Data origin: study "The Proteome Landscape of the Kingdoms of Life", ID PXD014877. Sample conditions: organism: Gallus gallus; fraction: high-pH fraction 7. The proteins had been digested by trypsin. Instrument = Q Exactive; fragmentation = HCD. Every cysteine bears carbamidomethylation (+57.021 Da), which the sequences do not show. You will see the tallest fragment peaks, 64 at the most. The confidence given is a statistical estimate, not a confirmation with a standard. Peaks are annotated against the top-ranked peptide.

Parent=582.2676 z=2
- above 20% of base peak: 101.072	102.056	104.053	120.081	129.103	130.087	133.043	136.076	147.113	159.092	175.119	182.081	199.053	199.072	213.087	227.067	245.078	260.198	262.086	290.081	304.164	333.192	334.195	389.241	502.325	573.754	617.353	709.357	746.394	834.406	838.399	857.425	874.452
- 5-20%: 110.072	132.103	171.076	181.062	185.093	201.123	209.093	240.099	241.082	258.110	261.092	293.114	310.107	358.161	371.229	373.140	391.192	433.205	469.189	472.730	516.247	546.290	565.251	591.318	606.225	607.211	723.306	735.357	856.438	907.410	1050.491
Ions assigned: 101.072 [Imm-Q] | 102.056 [Imm-E] | 129.103 [y1-H2O] | 130.087 [y1-NH3] | 133.043 [a1] | 147.113 [y1] | 260.198 [y2] | 262.086 [a2] | 290.081 [b2] | 358.161 [EDI internal] | 371.229 [y3-H2O] | 389.241 [y3] | 502.325 [y4] | 573.754 [p-NH3++] | 617.353 [y5] | 746.394 [y6] | 856.438 [y7-H2O] | 857.425 [y7-NH3] | 874.452 [y7]
First choice: CEQEDIELK
Probability correct: 99%
Close rivals: none in contention
Mods: only the fixed ones
Calculated monoisotopic mass: 1162.5176 Da
Error: +2.6 ppm
Bond coverage: 7 of 8
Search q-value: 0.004
Species: Gallus gallus